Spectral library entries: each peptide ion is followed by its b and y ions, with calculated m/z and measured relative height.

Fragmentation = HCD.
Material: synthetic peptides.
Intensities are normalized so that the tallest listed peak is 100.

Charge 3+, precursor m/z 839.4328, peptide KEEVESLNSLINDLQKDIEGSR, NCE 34
175.119	100	y1+
258.145	12	b2+
319.172	22	y3+
448.215	15	y4+
561.299	38	y5+
615.298	14	b5+
637.820	14	y11++
676.326	35	y6+
694.362	20	y12++
750.904	17	y13++
804.421	45	y7+
815.415	18	b7+
907.984	14	y16++
929.457	17	b8+
951.500	31	y17++
1016.490	39	b9+
1045.564	18	y9+
1065.556	26	y19++
1129.573	30	b10+
1160.591	20	y10+
1274.634	32	y11+

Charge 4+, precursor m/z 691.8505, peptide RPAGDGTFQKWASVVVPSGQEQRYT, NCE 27
120.066	19	y1+
249.127	4	b5++
283.129	6	y2+
439.223	5	b12+++
439.230	5	y3+
441.209	9	y7++
533.252	100	y9++
567.289	12	y4+
599.653	5	b17+++
658.331	10	b12++
701.847	17	b13++
751.381	62	b14++
800.915	63	b15++
802.384	11	b8+
850.449	42	b16++
881.411	10	y7+
930.443	13	b9+
968.443	14	y8+
1065.496	76	y9+

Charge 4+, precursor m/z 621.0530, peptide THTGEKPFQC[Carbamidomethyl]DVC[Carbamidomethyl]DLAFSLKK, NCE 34
147.113	33	y1+
239.114	100	b2+
275.208	34	y2+
300.152	4	b8+++
311.700	11	y5++
340.162	24	b3+
347.218	13	y6++
376.190	4	b7++
388.292	15	y3+
403.760	6	y7++
475.324	43	y4+
513.754	10	b9++
526.226	13	b5+
541.289	7	y9++
593.769	6	b10++
622.392	81	y5+
651.283	85	b11++
654.321	11	b6+
693.429	81	y6+
700.817	41	b12++
728.352	4	y12++
748.366	4	y19+++
806.513	17	y7+
838.346	51	b14++
894.888	4	b15++
898.442	7	b8+
921.540	21	y8+
1026.500	7	b9+
1081.571	17	y9+

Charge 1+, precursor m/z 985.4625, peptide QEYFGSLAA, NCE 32
161.092	10	y2+
258.108	91	b2+
421.172	100	b3+
568.240	9	b4+
625.262	10	b5+
712.294	12	b6+
825.378	8	b7+

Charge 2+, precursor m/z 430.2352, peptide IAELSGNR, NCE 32
175.119	9	y1+
185.128	56	b2+
217.111	3	y4++
273.653	1	y5++
289.162	2	y2+
314.171	21	b3+
346.183	16	y3+
427.255	1	b4+
433.215	61	y4+
546.299	58	y5+
675.342	100	y6+
746.379	90	y7+